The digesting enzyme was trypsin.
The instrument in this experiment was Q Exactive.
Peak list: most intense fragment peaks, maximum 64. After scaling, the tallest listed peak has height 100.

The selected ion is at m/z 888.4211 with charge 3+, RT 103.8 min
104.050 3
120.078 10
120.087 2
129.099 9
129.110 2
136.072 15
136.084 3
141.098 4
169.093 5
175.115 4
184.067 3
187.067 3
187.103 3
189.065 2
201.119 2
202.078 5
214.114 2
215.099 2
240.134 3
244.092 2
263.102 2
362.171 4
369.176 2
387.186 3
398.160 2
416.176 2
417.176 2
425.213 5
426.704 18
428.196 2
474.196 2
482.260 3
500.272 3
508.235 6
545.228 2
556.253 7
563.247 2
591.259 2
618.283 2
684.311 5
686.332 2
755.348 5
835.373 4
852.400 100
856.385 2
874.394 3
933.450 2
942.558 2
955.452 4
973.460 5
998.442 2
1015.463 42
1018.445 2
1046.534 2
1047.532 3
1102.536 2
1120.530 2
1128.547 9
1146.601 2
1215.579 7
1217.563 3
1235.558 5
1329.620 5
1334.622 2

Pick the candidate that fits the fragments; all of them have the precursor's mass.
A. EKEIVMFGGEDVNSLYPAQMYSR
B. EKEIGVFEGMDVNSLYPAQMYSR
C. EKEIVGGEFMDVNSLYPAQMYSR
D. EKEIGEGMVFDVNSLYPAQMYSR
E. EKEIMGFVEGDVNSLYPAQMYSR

Best fit: D
Matched ions (b and y): 17 for A, 17 for B, 17 for C, 20 for D and 17 for E.

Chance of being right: 99%
Identified fragments: 120.08 (imm(F)) | 240.13 (b2-H2O) | 244.09 (internal-GEG) | 263.10 (internal-FD) | 362.17 (internal-VFD) | 369.18 (b3-H2O) | 387.19 (b3) | 416.18 (internal-DVNS) | 417.18 (internal-EGMV) | 425.21 (y3) | 426.70 (y7^2+) | 428.20 (internal-PAQM) | 482.26 (b4-H2O) | 500.27 (b4) | 508.24 (y8^2+) | 556.25 (y4) | 591.26 (internal-PAQMY) | 618.28 (b11^2+) | 684.31 (y5) | 686.33 (b6) | 755.35 (y6) | 835.37 (y7-NH3) | 852.40 (y7) | 856.39 (b8-H2O) | 874.39 (b8) | 955.45 (b9-H2O) | 973.46 (b9) | 998.44 (y8-NH3) | 1015.46 (y8) | 1120.53 (b10) | 1128.55 (y9) | 1215.58 (y10) | 1235.56 (b11) | 1329.62 (y11) | 1334.62 (b12)